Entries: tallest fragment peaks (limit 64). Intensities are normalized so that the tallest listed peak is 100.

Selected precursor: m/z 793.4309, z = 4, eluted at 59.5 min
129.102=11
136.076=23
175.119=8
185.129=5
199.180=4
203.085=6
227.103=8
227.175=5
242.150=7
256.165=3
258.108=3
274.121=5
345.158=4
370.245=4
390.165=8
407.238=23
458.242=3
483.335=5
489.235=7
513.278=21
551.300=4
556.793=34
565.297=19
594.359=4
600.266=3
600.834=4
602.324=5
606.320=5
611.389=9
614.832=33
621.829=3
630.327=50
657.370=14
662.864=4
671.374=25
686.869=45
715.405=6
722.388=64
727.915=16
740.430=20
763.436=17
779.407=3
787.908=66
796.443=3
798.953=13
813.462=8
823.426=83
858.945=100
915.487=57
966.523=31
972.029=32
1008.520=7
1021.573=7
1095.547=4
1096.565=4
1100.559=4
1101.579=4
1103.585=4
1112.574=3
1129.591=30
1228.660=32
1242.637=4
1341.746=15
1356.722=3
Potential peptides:
#1 KLQLQEPEYVLLAAMALFSPDRPGVTQR	99%
Mods: none | Precursor mass error: -0.4 ppm | Protein match: Nuclear receptor subfamily 1 group I member 3 (NR1I3, Q14994) | Species: Homo sapiens | Observed mass: 3169.694 Da
Fragment annotation:
129.102=11 none
136.076=23 immonium Y
175.119=8 y1
185.129=5 int(LA)
199.180=4 int(LL-28)
203.085=6 int(AM)
227.103=8 int(EP)
227.175=5 int(LL)
242.150=7 int(LQ)
256.165=3 int(LAA)
258.108=3 int(QE)
274.121=5 int(AAM)
345.158=4 int(AAMA)
370.245=4 b3
390.165=8 int(PEY)
407.238=23 y7^2+
458.242=3 none
483.335=5 none
489.235=7 int(PEYV)
513.278=21 y9^2+
551.300=4 none
556.793=34 y10^2+
565.297=19 b9^2+
594.359=4 b5-17
600.266=3 none
600.834=4 none
602.324=5 none
606.320=5 b10-17^2+
611.389=9 b5
614.832=33 b10^2+
621.829=3 none
630.327=50 y11^2+
657.370=14 y6
662.864=4 b11-17^2+
671.374=25 b11^2+
686.869=45 y12^2+
715.405=6 int(PEYVLL)
722.388=64 y13^2+
727.915=16 b12^2+
740.430=20 b6
763.436=17 b13^2+
779.407=3 none
787.908=66 y14^2+
796.443=3 y7-17
798.953=13 b14^2+
813.462=8 y7
823.426=83 y15^2+
858.945=100 y16^2+
915.487=57 y17^2+
966.523=31 b8
972.029=32 y18^2+
1008.520=7 y9-17
1021.573=7 y19^2+
1095.547=4 y10-17
1096.565=4 none
1100.559=4 none
1101.579=4 none
1103.585=4 none
1112.574=3 y10
1129.591=30 b9
1228.660=32 b10
1242.637=4 none
1341.746=15 b11
1356.722=3 none

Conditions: The sample is from Homo sapiens. The protein sample was treated with trypsin for digestion. Ion dissociation was performed by HCD.